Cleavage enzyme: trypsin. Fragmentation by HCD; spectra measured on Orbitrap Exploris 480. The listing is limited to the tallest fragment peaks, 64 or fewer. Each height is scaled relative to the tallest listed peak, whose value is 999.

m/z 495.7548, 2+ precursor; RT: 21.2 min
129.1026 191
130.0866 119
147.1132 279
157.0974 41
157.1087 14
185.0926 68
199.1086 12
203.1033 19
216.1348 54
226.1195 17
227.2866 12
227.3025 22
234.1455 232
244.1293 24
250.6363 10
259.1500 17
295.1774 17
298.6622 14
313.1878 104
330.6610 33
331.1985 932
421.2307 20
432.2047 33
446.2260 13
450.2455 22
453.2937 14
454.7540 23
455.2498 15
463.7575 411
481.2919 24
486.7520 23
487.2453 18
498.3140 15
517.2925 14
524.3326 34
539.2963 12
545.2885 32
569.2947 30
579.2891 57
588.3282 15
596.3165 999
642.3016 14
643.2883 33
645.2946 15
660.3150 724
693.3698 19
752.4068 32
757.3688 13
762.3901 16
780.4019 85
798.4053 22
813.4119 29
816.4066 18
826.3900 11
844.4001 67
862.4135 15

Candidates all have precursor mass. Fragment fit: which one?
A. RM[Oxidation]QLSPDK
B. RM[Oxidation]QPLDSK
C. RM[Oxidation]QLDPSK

Answer: C
How many b and y ions does each candidate match? 5 for A, 5 for B and 10 for C.

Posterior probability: 99%
Annotated peaks: 129.1026 -> y(1)-H2O, 130.0866 -> y(1)-NH3, 147.1132 -> y(1), 157.0974 -> internal PS-CO, 185.0926 -> internal PS, 216.1348 -> y(2)-H2O, 234.1455 -> y(2), 313.1878 -> y(3)-H2O, 330.6610 -> b(5)^2, 331.1985 -> y(3), 432.2047 -> b(3), 446.2260 -> y(4), 463.7575 -> prec-CH4SO^2, 481.2919 -> b(4)-CH4SO, 486.7520 -> prec-H2O^2, 487.2453 -> prec-NH3^2, 517.2925 -> a(4), 545.2885 -> b(4), 596.3165 -> b(5)-CH4SO, 642.3016 -> b(5)-H2O, 643.2883 -> b(5)-NH3, 660.3150 -> b(5), 693.3698 -> b(6)-CH4SO, 757.3688 -> b(6), 780.4019 -> b(7)-CH4SO, 816.4066 -> a(7), 826.3900 -> b(7)-H2O, 844.4001 -> b(7)